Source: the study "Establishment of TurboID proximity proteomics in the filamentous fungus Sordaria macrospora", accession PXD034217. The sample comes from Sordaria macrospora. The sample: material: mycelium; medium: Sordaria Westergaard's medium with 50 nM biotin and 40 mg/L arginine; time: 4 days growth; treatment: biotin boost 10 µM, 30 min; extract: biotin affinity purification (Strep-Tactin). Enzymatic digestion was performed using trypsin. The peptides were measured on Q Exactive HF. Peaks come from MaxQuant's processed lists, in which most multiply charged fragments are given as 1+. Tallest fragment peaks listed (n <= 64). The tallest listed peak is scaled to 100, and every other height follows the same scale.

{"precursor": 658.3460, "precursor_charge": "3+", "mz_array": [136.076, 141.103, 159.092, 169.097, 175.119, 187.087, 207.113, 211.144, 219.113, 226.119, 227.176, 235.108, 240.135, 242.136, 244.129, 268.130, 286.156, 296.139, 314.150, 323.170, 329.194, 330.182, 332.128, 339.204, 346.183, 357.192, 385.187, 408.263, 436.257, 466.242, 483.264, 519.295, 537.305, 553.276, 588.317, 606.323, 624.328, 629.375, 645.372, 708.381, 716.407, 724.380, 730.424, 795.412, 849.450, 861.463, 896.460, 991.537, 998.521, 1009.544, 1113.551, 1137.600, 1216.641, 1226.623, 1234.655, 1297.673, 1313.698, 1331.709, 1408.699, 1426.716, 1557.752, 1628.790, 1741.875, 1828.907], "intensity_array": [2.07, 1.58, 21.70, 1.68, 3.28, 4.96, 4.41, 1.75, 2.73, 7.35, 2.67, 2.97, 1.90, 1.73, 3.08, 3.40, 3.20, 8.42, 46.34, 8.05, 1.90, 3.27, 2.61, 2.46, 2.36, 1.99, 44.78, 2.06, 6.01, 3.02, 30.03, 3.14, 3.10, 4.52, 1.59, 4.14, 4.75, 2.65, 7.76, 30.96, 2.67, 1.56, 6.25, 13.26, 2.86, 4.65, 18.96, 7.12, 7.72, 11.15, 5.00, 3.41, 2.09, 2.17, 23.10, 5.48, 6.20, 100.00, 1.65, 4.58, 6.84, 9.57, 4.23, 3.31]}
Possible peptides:
1) [+27.9949]-VWAVSAPPQLTSPQPGPGR - likely, 75%
2) VWAVS[+27.9949]APPQLTSPQPGPGR - unlikely, 5%
Protein's organism: Sordaria macrospora
Ion assignments (best match): {"1331.709": "y13", "314.150": "b2", "385.187": "b3", "708.381": "y7", "483.264": "y5", "1234.655": "y12", "159.092": "W immonium", "896.460": "y9", "795.412": "y8", "1009.544": "y10", "296.139": "b2-H2O", "323.170": "internal-PPQ", "226.119": "internal-PQ", "991.537": "y10-H2O", "1313.698": "y13-H2O", "436.257": "internal-PPQL", "553.276": "b5-H2O", "1137.600": "y11", "175.119": "y1", "286.156": "a2", "537.305": "internal-PPQLT", "466.242": "b4-H2O", "339.204": "internal-PQL", "346.183": "y7-NH3(2+)", "1216.641": "y12-H2O", "357.192": "a3", "329.194": "y3", "242.136": "y5(2+)", "169.097": "internal-AP", "141.103": "internal-AP-CO"}